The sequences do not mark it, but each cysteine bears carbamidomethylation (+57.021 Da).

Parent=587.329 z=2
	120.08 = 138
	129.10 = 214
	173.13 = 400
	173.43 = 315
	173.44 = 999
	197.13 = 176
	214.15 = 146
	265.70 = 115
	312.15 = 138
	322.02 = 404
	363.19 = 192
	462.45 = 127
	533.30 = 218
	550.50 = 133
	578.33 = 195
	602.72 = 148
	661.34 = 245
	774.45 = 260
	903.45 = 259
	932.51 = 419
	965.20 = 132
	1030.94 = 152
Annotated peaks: y3 = 363.19, y5 = 533.30, y6 = 661.34, y7 = 774.45, y9 = 932.51, y1-H2O = 129.10, b3-NH3 = 312.15, a2 = 214.15, precursor-H2O++ = 578.33
Rank 1: QLSALQAVSEK
Confidence: 99%
Calculated mass: 1172.6401 Da
Bonds covered: 5 of 10
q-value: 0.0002
Species: Mus musculus
Observed mass: 1172.643 Da
Order not shown by the fragments: Q1-L2, S3-A4, A7-V8, S9-K11

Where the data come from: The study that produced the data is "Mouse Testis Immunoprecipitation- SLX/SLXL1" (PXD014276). Sample from Mus musculus. Sample details: material: testis lysate; treatment: SLX/SLXL1 antibody immunoprecipitation. Digestion: trypsin. Tandem mass spectra were obtained by HCD.